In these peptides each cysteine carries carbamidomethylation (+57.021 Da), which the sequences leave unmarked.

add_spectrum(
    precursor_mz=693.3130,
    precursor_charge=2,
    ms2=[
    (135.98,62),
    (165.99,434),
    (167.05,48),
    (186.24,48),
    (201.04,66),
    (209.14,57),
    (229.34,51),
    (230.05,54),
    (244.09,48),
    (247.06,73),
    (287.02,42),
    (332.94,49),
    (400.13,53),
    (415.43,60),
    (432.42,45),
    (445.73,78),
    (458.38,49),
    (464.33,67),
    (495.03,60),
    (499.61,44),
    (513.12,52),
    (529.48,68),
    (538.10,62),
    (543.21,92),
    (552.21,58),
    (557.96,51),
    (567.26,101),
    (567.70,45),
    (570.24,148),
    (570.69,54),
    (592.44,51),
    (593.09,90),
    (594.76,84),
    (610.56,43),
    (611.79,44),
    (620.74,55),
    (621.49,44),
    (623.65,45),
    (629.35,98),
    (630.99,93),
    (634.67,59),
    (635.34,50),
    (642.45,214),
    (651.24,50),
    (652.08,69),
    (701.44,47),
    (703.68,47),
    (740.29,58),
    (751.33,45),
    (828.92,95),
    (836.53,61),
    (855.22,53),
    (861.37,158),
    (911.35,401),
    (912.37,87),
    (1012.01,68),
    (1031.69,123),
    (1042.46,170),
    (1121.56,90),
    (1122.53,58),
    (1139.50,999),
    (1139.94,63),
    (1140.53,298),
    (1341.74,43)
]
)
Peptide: VM(+15.99)PMGNAETTYR
Confidence in the match: 90%
Modifications: oxidation on M2 | Calculated mass: 1384.6115 Da | From protein: Peptidase-like (Tery_1892, Q114C6) | Taxon: Trichodesmium erythraeum | Observed mass: 1384.611 Da | Order not fixed by the main ion series: V1-M2, G5-N6, A7-R12
Ion assignments:
ion	m/z
y6	740.29
y8	911.35
y9	1042.46
y10	1139.50
y10^2	570.24
b2	247.06
y5-18	651.24
y10-18	1121.56
b6-17	629.35
Y immonium	135.98
y8+i	912.37

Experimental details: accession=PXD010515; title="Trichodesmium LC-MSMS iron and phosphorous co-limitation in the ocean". In terms of species, the sample is from Trichodesmium erythraeum IMS101. Sample details: strain: IMS101. Enzyme: trypsin. Source instrument: Orbitrap Fusion. Expect fragment mass errors of up to 0.5 m/z.